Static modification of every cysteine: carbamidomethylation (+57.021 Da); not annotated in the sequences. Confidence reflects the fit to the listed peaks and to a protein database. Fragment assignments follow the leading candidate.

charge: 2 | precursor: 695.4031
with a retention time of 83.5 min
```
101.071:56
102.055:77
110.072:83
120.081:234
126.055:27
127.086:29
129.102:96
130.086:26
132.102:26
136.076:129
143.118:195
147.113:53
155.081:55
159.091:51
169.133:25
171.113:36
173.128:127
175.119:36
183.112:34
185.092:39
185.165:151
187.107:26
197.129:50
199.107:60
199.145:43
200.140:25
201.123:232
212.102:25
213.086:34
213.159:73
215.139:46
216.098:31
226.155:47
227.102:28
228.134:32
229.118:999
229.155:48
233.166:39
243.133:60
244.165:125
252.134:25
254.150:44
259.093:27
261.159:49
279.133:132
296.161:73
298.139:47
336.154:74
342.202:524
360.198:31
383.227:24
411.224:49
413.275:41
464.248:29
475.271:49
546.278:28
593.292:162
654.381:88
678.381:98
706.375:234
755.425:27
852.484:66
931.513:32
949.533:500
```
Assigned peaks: 147.113 -> y1 | 244.165 -> y2 | 654.381 -> y6 | 755.425 -> y7 | 852.484 -> y8 | 949.533 -> y9 | 475.271 -> y9^2 | 229.118 -> b2 | 342.202 -> b3 | 129.102 -> y1-H2O | 130.086 -> y1-NH3 | 226.155 -> y2-H2O | 201.123 -> a2 | 169.133 -> internal VP-CO | 171.113 -> internal PT-CO | 185.165 -> internal LV-CO | 197.129 -> internal VP | 199.107 -> internal PT | 213.159 -> internal LV | 215.139 -> internal EL-CO | 243.133 -> internal EL | 296.161 -> internal PPT | 298.139 -> internal PAE | 411.224 -> internal PAEI | 464.248 -> internal PPTPA | 593.292 -> internal PPTPAE | 102.055 -> imm. E
Match: VELVPPTPAEIPK, probability 99%
Mods: none
Formula: C65H108N14O19
Calculated mass: 1388.7915 Da
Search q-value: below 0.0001
Protein: ATP synthase subunit g (atp5l, Q6P6E0)
Taxon: Danio rerio

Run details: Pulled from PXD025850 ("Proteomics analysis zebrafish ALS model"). The sample is from Danio rerio. The sample: material: whole larvae; time: 6 days post fertilization. Proteolysis was carried out with trypsin. Tandem mass spectra were obtained on Q Exactive.